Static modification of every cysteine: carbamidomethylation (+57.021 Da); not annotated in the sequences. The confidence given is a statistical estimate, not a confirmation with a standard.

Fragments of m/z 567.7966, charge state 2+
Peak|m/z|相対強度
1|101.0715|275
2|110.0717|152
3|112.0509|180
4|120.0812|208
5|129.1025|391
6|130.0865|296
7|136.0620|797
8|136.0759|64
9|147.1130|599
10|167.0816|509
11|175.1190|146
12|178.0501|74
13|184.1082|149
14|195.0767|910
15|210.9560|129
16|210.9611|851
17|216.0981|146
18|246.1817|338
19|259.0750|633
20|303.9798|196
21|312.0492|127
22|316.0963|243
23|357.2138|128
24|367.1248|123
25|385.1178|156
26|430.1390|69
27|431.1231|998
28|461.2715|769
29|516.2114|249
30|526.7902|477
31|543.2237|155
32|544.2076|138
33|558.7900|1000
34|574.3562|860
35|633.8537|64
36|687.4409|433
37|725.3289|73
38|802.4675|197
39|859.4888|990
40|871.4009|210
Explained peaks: 101.0715: a1 | 129.1025: y1-18 | 130.0865: y1-17 | 147.1130: y1 | 216.0981: internal SQ | 246.1817: y2 | 259.0750: b2-17 | 316.0963: b3-17 | 357.2138: y3-17 | 430.1390: b4-18 | 431.1231: b4-17 | 461.2715: y4 | 543.2237: b5-18 | 544.2076: b5-17 | 558.7900: precursor-18^2 | 574.3562: y5 | 687.4409: y6 | 802.4675: y7 | 859.4888: y8 | 871.4009: b8-18
Leading candidate: QM[+15.9949]GDILSQVK
Est. probability: 99%
PTMs: oxidation on M2
Precursor error: +3.2 ppm
Share of listed intensity explained: 61%
Taxon: Mus musculus
Measured neutral mass: 1133.579 Da
Stretches of unproven order: Q1-M2, S7-Q8

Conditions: organism=Mus musculus. Recorded for this sample: material: brain hemisphere dissociated cells; genotype: wild type (R6/2 littermate); treatment: not cross-linked; extract: oligo(dT) pull-down of RNA-bound peptides; method: Q Exactive HF, C18 nanoLC, DDA. For digestion, trypsin was used. Fragmentation was done with HCD.